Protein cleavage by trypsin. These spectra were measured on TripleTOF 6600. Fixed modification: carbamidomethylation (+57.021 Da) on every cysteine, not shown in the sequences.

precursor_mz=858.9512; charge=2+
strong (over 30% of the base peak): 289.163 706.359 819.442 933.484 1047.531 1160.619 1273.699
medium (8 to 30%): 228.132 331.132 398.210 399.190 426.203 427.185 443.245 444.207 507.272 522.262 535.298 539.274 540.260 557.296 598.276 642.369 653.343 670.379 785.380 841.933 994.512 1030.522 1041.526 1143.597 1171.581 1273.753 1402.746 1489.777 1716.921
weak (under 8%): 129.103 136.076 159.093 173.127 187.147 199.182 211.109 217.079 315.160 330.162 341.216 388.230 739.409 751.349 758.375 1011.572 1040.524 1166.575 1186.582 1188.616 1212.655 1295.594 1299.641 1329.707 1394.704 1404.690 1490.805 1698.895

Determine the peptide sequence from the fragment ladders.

Precursor m/z 858.9512 at 2+ works out to 1715.888 Da neutral mass.

From the C-terminus, the y series, with water plus one proton (19.018) as its origin:
y2 289.163: +270.145 = a gap consistent with N + R
y3 388.230: +99.067 = V
y4 535.298: +147.068 = F
y6 706.359: +171.061 = a gap consistent with G + N
y7 819.442: +113.083 = L/I
y8 933.484: +114.042 = N
y9 1047.531: +114.047 = N
y10 1160.619: +113.088 = L/I
y11 1273.699: +113.080 = L/I
y12 1402.746: +129.047 = E
y13 1489.777: +87.031 = S
From the last y ion up to MH+: 227.12 = a gap consistent with L/I + N, or Q + V

The b series is read from the N-terminus and starts from a proton (1.007):
b2 228.132: +227.125 = a gap consistent with A + R, or L/I + N, or Q + V
b3 315.160: +87.028 = S
b4 444.207: +129.047 = E
b5 557.296: +113.089 = L/I
b6 670.379: +113.083 = L/I

The steps fix {227.125}SELLNNL{171.061}FV{270.145}, where a mass stands for residues that they leave open. L is written for L/I.

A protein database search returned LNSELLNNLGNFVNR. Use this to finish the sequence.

227.125: LN, 227.127 by calculation
171.061: GN, 171.064 by calculation
270.145: NR, 270.144 by calculation
The peptide's calculated mass is 1715.895 Da.

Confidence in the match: 0.98
Interpreted peaks:
* 211.109 = b2-NH3
* 217.079 = int(SE)
* 228.132 = b2
* 289.163 = y2
* 315.160 = b3
* 341.216 = int(LLN)
* 388.230 = y3
* 426.203 = b4-H2O
* 427.185 = b4-NH3
* 444.207 = b4
* 535.298 = y4
* 539.274 = b5-H2O
* 540.260 = b5-NH3
* 557.296 = b5
* 653.343 = b6-NH3
* 670.379 = b6
* 706.359 = y6
* 819.442 = y7
* 933.484 = y8
* 994.512 = b9-NH3
* 1030.522 = y9-NH3
* 1047.531 = y9
* 1143.597 = y10-NH3
* 1160.619 = y10
* 1273.699 = y11
* 1402.746 = y12
* 1489.777 = y13